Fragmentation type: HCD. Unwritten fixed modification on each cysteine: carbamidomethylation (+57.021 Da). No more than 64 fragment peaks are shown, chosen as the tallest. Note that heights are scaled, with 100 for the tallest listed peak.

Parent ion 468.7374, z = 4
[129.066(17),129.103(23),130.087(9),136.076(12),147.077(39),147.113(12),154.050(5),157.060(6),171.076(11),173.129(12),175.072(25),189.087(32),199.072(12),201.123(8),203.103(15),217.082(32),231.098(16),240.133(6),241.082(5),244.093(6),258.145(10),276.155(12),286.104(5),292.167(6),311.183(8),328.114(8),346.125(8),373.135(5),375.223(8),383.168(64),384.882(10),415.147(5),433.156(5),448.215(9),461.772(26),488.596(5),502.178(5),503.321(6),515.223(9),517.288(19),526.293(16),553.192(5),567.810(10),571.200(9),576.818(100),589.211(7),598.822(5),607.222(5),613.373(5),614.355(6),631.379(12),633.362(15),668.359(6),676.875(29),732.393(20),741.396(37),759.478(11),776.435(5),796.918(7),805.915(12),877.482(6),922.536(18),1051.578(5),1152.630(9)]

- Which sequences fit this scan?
  SSSEESITEYKQKVEK (99%)

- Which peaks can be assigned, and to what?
  129.103 (y1-H2O), 130.087 (y1-NH3), 136.076 (Y immonium), 147.077 (a2), 147.113 (y1), 157.060 (b2-H2O), 173.129 (int(SI-CO)), 175.072 (b2), 189.087 (int(SE-CO)), 199.072 (int(SE-H2O)), 201.123 (int(SI)), 203.103 (int(TE-CO)), 217.082 (int(SE)), 231.098 (int(TE)), 244.093 (b3-H2O), 258.145 (y2-H2O), 276.155 (y2), 292.167 (int(YK)), 328.114 (int(SEE-H2O)), 346.125 (int(SEE)), 373.135 (b4-H2O), 375.223 (y3), 384.882 (y9^3+), 433.156 (int(SSEE)), 461.772 (y7^2+), 502.178 (b5-H2O), 503.321 (y4), 517.288 (y8-H2O^2+), 526.293 (y8^2+), 567.810 (y9-H2O^2+), 576.818 (y9^2+), 589.211 (b6-H2O), 607.222 (b6), 613.373 (y5-H2O), 614.355 (y5-NH3), 631.379 (y5), 633.362 (y10^2+), 668.359 (y11-NH3^2+), 676.875 (y11^2+), 732.393 (y12-H2O^2+), 741.396 (y12^2+), 759.478 (y6), 796.918 (y13-H2O^2+), 805.915 (y13^2+), 922.536 (y7), 1051.578 (y8), 1152.630 (y9)

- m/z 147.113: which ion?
  Ion y1 is the peak at m/z 147.113: the last residue (K), charge 1+.

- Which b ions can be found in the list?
  b2 and b6.

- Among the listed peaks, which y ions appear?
  y1, y2, y3, y4, y5, y6, y7, y8, y9, y10, y11, y12 and y13.

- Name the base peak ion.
  Assignment for m/z 576.818: y9^2+, i.e. the last 9 residues (TEYKQKVEK), charge 2+.